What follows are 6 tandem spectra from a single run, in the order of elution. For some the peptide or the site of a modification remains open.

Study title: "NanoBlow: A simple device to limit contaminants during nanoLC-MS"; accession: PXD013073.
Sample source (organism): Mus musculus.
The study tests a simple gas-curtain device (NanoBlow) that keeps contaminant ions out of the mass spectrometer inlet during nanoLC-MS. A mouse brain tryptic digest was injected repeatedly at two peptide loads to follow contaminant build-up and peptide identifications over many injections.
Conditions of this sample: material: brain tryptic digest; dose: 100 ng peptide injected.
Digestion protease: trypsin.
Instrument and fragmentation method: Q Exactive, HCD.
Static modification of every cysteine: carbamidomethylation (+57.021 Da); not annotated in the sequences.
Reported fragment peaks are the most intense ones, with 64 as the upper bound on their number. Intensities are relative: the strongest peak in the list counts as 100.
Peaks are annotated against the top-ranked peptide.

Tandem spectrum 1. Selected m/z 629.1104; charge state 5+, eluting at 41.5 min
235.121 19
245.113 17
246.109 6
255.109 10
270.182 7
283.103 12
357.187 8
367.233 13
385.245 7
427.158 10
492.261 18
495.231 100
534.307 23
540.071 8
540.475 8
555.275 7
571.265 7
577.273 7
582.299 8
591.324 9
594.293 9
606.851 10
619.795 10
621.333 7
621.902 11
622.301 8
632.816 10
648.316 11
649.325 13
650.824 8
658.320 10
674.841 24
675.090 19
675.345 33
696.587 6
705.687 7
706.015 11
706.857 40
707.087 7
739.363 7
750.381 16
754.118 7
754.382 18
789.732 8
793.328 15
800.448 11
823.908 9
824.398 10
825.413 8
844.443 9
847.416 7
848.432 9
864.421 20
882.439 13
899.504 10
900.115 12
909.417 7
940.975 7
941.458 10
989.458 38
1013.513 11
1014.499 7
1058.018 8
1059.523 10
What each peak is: 492.261 -> y4, 591.324 -> y5, 754.382 -> y6, 882.439 -> y7, 658.320 -> y11++, 706.857 -> y12++, 823.908 -> y14++, 940.975 -> y16++, 1058.018 -> y18++, 705.687 -> y18+++, 989.458 -> b28+++, 283.103 -> b4-H2O, 427.158 -> b6-H2O, 582.299 -> int PAYHL, 706.015 -> y18+++ M+1
Call: EGGGGSPAYHLPHPHPHPPQHAQYVGPYR via the M+1 peak
Estimated probability: 90%
Other contenders: nothing close
Elemental formula: C143H198N44O38

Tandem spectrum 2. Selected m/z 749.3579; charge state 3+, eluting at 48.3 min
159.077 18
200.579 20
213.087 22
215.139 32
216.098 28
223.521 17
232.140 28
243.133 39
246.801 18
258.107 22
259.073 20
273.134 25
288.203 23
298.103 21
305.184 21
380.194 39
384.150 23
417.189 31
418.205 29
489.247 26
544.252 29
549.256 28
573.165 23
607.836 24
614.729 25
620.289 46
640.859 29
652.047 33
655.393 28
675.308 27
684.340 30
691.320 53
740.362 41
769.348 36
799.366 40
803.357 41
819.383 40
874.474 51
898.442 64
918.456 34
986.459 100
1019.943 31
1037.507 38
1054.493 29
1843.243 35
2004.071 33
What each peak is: 305.184 -> y3, 549.256 -> y5, 620.289 -> y6, 691.320 -> y7, 819.383 -> y8, 918.456 -> y9, 544.252 -> y11-NH3++
Call: EEKPGAALESGAGEVQAAEDASK via the M+2 peak
Estimated probability: 90%
Other contenders: nothing close
Elemental formula: C92H150N26O39

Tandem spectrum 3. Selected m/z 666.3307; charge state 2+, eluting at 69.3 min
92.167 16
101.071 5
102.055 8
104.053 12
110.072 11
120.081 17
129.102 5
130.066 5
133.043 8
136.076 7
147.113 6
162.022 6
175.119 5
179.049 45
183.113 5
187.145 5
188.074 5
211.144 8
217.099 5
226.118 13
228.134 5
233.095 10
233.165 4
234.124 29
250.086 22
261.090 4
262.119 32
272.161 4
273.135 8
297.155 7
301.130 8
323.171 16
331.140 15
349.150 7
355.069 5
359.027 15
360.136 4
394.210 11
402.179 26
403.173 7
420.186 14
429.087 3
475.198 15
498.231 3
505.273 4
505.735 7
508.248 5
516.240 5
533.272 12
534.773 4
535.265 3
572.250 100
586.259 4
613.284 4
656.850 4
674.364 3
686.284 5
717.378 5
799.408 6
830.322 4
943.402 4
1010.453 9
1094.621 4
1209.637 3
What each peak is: 179.049 -> y1, 250.086 -> y2, 475.198 -> y4, 572.250 -> y5, 262.119 -> b2, 349.150 -> b3, 420.186 -> b4, 533.272 -> b5, 360.136 -> y3-H2O, 331.140 -> b3-H2O, 402.179 -> b4-H2O, 516.240 -> b5-NH3, 234.124 -> a2, 226.118 -> int PQ, 228.134 -> int IN, 272.161 -> int SAI, 297.155 -> int PQA, 323.171 -> int PPQ, 394.210 -> int PPQA, 101.071 -> immonium Q, 120.081 -> immonium F, 133.043 -> immonium C(cam)
Call: NFSAIINPPQAC
Estimated probability: 99%
Other contenders: nothing close
Elemental formula: C58H90N16O18S
Error: +9.7 ppm

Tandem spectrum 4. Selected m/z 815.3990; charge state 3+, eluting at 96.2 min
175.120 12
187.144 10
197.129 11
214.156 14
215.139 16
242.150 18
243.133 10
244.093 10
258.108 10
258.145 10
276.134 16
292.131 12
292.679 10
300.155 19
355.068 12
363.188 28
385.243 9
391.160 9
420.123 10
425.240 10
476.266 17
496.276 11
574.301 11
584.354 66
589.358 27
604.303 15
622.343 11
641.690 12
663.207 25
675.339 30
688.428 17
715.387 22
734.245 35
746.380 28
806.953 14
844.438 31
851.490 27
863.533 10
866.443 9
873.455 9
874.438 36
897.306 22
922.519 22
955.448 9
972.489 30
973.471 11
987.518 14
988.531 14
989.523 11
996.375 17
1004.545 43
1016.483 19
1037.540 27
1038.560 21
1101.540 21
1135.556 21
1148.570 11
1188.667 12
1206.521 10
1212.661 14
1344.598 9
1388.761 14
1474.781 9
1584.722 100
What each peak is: 175.120 -> y1, 604.303 -> y5, 675.339 -> y6, 746.380 -> y7, 874.438 -> y8, 987.518 -> y9, 1016.483 -> y18++, 1101.540 -> y20++, 243.133 -> b2, 300.155 -> b3, 1344.598 -> b12, 215.139 -> a2
Call: LEGLSENTDYTVLLQAAQEATR with a sodium ion in place of a proton (+21.982 Da) (unlocalised)
Estimated probability: 40%
Other contenders: another sequence or form (confidence 60%)

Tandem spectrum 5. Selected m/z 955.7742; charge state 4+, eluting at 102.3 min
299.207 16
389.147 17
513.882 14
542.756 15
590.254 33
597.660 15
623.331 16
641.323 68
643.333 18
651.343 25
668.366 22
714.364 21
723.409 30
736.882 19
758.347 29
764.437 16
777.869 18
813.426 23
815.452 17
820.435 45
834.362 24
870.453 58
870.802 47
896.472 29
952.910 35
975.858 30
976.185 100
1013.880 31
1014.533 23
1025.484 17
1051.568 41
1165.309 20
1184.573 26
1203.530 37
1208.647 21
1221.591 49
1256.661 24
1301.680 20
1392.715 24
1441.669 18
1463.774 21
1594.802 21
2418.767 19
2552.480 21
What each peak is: 641.323 -> y7, 1221.591 -> y13, 1594.802 -> y16, 597.660 -> y18+++, 1463.774 -> y28++, 976.185 -> y28+++, 1013.880 -> y29+++, 1051.568 -> y30+++, 1165.309 -> y33+++, 668.366 -> b7, 651.343 -> b7-NH3, 764.437 -> b8-NH3
Call: LGGVNNILLPQGRPPVFQ(+0.98)QPVIFLGADVTHPPAGDGK
Estimated probability: 10%
Other contenders: LGGVNNILLPQ(+0.98)GRPPVFQQPVIFLGADVTHPPAGDGK (confidence 10%); LGGVNNILLPQGRPPVFQQ(+0.98)PVIFLGADVTHPPAGDGK (confidence 10%); LGGVNNILLPQGRPPVFQQPVIFLGADVTHPPAGDGK via the M+1 peak (confidence 10%); another sequence or form (confidence 60%)

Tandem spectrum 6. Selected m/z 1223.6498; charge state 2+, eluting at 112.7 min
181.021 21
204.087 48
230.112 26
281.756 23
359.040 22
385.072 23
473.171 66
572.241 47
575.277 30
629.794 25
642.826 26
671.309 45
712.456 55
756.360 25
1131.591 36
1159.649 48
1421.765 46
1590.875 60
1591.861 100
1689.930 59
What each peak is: 712.456 -> y6, 1159.649 -> y11, 1421.765 -> y13, 1591.861 -> y15, 1131.591 -> y21++, 756.360 -> b7, 473.171 -> int PDME, 572.241 -> int PDMEV, 671.309 -> int PDMEVV
Call: ALPDMEVVGLN(+0.98)FSSATTPELLLK
Estimated probability: 75%
Other contenders: ALPDMEVVGLNFSSATTPELLLK via the M+1 peak (confidence 10%); another sequence or form (confidence 15%)
Deamidation and a 13C precursor both add about 1 Da.